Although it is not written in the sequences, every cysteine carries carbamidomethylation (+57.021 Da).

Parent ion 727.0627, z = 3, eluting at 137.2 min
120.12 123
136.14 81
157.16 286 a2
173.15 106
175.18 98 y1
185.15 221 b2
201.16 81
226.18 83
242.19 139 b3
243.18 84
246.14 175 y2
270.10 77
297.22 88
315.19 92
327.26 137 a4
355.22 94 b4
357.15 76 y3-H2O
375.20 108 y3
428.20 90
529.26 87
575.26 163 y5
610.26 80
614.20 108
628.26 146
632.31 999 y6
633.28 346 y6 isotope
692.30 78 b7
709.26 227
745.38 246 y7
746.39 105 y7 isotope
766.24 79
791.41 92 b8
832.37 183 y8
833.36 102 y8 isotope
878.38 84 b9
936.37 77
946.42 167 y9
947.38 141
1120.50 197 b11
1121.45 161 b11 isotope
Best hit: ALGIAEHVSLELNSIGSLEAR
Confidence in the match: 99%
Formula: C94H159N27O32 | Precursor error: +0.8 ppm | Explained intensity: 70% | Backbone bonds with an ion: 15 of 20 | Neutral mass: 2178.166 Da

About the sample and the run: Taxonomy: Salmonella phage SPN3US. Sample details: material: cells; medium: M9CA medium with glucose. Proteolytic enzyme: trypsin. Acquired on Orbitrap Fusion Lumos. Fragment tolerance: 0.5 m/z.